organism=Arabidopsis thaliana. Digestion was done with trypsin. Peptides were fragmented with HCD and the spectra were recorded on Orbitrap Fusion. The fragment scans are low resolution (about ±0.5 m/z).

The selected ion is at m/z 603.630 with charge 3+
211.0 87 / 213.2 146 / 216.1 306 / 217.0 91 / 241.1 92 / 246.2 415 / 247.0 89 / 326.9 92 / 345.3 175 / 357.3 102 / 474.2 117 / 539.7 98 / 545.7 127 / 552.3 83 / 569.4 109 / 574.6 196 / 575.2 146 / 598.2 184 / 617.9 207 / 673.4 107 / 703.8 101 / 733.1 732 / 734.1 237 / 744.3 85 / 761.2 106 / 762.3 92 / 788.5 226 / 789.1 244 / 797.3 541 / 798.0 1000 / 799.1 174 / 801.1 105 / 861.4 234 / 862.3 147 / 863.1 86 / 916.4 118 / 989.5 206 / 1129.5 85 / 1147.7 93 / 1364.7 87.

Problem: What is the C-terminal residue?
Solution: Lysine, symbol K.

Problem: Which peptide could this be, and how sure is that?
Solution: SKETESTGKEEEVEVK
Probability correct: 0.99
Alternatives: nothing close

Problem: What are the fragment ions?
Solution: 246.2 is y2; 474.2 is y4; 861.4 is y7; 989.5 is y8; 1147.7 is y10; 617.9 is y11^2; 733.1 is y13^2; 797.3 is y14^2; 216.1 is b2; 575.2 is b5; 539.7 is b10^2; 673.4 is y12-H2O^2; 788.5 is y14-H2O^2; 574.6 is y10^2 or y15^3; 862.3 is y7 iso1

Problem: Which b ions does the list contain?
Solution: b2, b5 and b10.

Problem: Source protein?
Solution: (thale cress) hypothetical protein (AT9943_LOCUS391, A0A7G2DRC6), residues 711 to 726; number of other genes with the same peptide: 4.

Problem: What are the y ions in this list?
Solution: y2, y4, y7, y8, y10, y11, y13 and y14.

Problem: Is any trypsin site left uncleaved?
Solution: Uncut after K2 and K9; total 2.